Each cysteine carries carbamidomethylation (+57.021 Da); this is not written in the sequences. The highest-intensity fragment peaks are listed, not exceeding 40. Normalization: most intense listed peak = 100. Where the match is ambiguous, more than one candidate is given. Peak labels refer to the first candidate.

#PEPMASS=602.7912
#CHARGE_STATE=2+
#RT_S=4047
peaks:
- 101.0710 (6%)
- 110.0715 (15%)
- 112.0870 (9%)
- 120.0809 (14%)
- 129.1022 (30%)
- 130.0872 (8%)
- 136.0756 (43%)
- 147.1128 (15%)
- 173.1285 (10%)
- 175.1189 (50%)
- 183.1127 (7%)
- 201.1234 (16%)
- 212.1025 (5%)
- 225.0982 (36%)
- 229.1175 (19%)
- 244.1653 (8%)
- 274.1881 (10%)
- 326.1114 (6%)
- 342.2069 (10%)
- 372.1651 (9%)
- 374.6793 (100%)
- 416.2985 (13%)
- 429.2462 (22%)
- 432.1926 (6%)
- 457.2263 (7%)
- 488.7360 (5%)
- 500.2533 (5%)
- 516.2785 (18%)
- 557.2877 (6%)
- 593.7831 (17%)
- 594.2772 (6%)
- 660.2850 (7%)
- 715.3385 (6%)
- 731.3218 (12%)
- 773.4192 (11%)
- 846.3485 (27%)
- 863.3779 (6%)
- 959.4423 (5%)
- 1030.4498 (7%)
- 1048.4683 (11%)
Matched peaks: 175.1189: y1, 374.6793: y6(2+), 863.3779: y7, 432.1926: y7(2+), 488.7360: y8(2+), 229.1175: b2, 342.2069: b3, 457.2263: b4, 1030.4498: b9, 500.2533: y4-NH3, 660.2850: y5-NH3, 731.3218: y6-NH3, 846.3485: y7-NH3, 959.4423: y8-NH3, 201.1234: a2, 593.7831: parent-H2O(2+), 594.2772: parent-NH3(2+), 112.0870: Imm-R-NH3
Best candidate: [Formyl]-SLLDACEGRR - unlikely, 30%; or S[Formyl]LLDACEGRR - unlikely, 10%; or anything else - possible, 60%
Same sequence; the site is what is uncertain.
Precursor neutral mass: 1203.568 Da

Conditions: The origin of the sample is Mus musculus. Sample details: genotype: wild type; material: forebrain; extract: integral membrane fraction (carbonate-extracted); time: adult. Digestion: trypsin.